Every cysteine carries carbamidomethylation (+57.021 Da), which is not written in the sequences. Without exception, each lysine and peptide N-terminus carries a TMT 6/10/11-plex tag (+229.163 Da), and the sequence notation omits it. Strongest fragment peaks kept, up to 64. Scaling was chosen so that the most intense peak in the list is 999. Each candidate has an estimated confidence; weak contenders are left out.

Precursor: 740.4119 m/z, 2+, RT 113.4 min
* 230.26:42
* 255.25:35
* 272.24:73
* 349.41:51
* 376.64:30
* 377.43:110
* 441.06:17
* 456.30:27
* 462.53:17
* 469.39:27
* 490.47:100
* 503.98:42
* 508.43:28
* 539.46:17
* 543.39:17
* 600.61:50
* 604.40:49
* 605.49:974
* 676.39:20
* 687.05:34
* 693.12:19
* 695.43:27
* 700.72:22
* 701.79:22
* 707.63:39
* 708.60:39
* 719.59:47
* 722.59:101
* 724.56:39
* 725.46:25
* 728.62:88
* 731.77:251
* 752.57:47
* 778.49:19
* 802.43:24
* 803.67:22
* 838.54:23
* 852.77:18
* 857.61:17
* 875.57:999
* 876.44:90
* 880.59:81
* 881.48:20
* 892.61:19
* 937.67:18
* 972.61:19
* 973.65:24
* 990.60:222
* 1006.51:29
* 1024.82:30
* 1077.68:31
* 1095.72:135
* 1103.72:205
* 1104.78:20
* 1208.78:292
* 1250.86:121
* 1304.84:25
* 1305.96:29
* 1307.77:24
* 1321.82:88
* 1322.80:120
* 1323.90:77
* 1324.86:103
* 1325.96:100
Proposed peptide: FLDFQGSAIPR
How sure: 99%
Calculated mass: 1478.8085 Da; Precursor mass error: +0.5 ppm; Explained intensity: 73%; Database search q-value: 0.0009; Protein: Prostaglandin reductase-3 (Ptgr3, Q8BGC4); Cleavage: one end was not made by the enzyme; Order not shown by the fragments: none
Peak labels: 255.25 y2-17; 272.24 y2; 349.41 a1; 377.43 b1; 456.30 y4; 490.47 b2; 600.61 y6; 605.49 b3; 724.56 a4; 728.62 y7; 731.77 p-18^2; 752.57 b4; 857.61 y8-18; 875.57 y8; 876.44 y8 iso1; 880.59 b5; 881.48 b5 iso1; 937.67 b6; 972.61 y9-18; 973.65 y9-17; 990.60 y9; 1077.68 b8-18; 1095.72 b8; 1103.72 y10; 1104.78 y10 iso1; 1208.78 b9; 1305.96 b10

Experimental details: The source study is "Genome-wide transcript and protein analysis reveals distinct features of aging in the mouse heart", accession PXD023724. The sample was taken from Mus musculus. The sample: strain: Diversity Outbred; material: heart; mixed in run: 10 mice of ages 6, 12 and 18 months, both sexes. Enzyme: trypsin. Instrument: Orbitrap Fusion; fragmentation: CID. Fragment m/z values are accurate only to about 0.5.